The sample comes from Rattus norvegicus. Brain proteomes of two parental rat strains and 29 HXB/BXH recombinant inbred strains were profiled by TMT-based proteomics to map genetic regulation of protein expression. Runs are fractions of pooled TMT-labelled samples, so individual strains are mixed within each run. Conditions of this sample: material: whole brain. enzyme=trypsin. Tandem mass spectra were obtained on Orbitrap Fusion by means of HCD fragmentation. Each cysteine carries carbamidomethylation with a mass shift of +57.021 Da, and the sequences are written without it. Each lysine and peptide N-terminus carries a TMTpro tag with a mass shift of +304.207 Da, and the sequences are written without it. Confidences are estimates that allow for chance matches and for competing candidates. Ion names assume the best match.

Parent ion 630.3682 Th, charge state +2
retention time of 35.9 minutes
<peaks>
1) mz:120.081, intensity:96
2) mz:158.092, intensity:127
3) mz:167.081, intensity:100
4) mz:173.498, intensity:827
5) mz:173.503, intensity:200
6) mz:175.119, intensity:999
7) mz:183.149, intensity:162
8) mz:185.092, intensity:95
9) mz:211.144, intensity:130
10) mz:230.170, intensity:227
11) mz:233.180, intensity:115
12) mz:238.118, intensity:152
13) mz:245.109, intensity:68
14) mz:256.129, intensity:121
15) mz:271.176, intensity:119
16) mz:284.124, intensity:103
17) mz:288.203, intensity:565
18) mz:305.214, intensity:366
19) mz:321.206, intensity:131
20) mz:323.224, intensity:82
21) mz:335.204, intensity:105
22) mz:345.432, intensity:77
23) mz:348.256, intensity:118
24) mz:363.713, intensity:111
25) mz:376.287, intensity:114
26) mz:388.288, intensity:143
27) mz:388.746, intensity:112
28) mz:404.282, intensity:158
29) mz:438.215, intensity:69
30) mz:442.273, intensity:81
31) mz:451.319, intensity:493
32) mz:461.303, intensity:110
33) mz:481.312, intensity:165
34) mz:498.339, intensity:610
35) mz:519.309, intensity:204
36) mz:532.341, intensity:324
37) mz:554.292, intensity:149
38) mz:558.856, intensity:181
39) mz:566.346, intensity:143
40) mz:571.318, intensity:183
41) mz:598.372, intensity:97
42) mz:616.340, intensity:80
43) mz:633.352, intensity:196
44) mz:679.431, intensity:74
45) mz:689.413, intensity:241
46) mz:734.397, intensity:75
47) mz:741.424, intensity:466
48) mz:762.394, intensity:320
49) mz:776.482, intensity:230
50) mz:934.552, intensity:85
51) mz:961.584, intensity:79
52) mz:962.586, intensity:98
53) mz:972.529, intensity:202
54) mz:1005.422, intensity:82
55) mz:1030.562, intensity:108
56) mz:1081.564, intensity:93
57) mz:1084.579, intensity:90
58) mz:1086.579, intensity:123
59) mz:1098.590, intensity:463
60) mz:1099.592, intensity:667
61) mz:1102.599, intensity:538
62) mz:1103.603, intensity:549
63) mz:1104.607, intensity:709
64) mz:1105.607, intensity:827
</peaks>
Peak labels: y1-NH3 (158.09); y1 (175.12); y2-NH3 (271.18); y2 (288.20); intact tag (305.21); a1 (376.29); b1 (404.28); y4-NH3 (481.31); y4 (498.34); b2 (519.31); b3 (633.35); a4 (734.40); y6 (741.42); b4 (762.39); b6 (972.53)
Interpretation: VDNEPIIR, probability 98%
Molecular formula: C49[13C]7H95N13[15N]2O17; Precursor error: +1.0 ppm; Bonds covered: 6 of 7; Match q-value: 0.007; Stretches of unproven order: P5-I6